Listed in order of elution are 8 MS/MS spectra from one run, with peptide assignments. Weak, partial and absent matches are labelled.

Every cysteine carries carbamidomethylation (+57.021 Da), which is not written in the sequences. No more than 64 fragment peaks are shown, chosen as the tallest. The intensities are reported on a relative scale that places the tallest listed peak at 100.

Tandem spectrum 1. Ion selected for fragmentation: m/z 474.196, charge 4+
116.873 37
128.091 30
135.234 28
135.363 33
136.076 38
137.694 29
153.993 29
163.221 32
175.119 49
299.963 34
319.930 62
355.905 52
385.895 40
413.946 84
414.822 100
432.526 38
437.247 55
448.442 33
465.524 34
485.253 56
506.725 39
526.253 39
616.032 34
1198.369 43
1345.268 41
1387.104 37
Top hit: no peptide assigned

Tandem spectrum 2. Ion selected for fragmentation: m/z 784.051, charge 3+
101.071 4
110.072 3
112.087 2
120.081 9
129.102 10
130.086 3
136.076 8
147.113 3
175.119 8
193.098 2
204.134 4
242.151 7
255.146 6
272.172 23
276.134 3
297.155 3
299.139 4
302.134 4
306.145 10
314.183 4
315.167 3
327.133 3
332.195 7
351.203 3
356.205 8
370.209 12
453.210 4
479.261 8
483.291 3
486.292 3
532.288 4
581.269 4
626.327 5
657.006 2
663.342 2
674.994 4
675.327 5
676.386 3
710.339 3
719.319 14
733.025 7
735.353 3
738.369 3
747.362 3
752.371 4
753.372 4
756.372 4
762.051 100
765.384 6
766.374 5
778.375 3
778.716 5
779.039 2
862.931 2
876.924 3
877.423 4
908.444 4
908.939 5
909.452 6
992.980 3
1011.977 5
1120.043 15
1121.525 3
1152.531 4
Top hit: none found

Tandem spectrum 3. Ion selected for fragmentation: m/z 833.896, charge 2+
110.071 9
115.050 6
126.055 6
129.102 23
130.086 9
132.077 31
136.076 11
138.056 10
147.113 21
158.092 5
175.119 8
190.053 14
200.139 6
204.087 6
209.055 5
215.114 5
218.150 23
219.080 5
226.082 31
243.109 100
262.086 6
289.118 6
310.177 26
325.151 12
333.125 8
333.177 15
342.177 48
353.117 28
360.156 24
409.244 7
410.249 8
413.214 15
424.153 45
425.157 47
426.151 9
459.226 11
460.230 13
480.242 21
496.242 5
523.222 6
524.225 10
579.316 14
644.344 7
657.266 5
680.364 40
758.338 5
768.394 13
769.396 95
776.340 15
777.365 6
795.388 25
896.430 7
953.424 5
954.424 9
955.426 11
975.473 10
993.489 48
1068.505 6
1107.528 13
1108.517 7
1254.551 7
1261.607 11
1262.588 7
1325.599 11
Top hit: none found

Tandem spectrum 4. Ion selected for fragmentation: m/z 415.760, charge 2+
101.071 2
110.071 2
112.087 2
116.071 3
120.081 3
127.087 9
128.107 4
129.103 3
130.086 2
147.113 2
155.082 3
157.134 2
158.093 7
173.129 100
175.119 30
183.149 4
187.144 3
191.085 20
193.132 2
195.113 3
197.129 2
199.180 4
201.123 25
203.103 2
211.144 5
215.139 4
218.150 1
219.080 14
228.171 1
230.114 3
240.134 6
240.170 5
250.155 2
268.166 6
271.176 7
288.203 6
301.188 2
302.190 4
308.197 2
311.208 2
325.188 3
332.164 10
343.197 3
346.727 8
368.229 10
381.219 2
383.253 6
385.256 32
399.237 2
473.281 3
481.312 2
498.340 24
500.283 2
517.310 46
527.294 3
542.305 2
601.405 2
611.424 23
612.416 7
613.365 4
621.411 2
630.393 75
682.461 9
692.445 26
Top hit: SLLTQLR
Reliability: low
Other candidates: none close
Peak identities:
175.119: y1
288.203: y2
517.310: y4
630.393: y5
201.123: b2
158.093: y1-NH3
271.176: y2-NH3
399.237: y3-NH3
500.283: y4-NH3
250.155: y4-H2O++
613.365: y5-NH3
173.129: a2
187.144: internal LT-CO
197.129: internal LT-H2O
215.139: internal LT
230.114: internal TQ
325.188: internal LTQ-H2O
343.197: internal LTQ
101.071: Imm-Q
112.087: Imm-R-NH3

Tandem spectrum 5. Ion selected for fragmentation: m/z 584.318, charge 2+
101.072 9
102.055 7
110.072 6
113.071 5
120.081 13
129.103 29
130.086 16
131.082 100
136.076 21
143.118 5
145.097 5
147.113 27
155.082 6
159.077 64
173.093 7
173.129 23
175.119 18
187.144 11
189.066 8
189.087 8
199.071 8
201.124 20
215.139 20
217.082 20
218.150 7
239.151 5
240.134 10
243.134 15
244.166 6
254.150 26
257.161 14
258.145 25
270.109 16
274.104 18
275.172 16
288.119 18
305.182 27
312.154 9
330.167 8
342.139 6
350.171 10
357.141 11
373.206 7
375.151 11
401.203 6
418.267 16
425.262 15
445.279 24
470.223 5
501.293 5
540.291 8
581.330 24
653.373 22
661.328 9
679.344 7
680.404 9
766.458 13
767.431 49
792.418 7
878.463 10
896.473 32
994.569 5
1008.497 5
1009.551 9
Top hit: not identified

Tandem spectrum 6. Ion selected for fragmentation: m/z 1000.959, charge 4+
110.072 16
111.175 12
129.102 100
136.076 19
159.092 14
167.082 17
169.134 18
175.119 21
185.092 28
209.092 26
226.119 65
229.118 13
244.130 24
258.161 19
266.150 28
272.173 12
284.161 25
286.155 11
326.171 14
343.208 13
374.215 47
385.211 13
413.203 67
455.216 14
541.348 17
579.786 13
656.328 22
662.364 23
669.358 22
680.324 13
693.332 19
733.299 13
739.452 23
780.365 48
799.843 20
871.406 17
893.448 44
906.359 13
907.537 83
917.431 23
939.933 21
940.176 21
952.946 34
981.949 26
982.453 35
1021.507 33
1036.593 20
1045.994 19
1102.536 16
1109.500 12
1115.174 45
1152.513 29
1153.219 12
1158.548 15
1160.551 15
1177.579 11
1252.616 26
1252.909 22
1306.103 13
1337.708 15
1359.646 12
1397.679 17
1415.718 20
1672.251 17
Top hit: unknown

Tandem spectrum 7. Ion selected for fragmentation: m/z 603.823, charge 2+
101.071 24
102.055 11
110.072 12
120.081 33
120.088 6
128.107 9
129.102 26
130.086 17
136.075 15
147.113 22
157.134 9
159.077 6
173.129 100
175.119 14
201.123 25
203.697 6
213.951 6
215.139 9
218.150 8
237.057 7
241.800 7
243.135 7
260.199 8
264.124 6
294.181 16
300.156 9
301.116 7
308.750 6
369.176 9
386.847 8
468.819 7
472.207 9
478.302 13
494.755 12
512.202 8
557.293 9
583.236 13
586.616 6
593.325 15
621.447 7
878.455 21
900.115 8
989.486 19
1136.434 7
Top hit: not identified

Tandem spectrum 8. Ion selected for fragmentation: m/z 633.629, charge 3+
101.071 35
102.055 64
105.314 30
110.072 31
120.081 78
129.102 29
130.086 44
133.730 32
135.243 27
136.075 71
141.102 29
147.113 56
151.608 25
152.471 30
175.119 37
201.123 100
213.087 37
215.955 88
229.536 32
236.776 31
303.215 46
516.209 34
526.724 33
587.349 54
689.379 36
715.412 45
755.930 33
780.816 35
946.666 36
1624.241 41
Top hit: none found

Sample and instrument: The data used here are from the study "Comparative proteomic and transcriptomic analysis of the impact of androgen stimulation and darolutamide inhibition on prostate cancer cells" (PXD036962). Species: Homo sapiens. The sample: strain: VCaP; material: prostate cancer cell line. The sample was digested using trypsin. Fragmentation: HCD; instrument: Q Exactive Plus.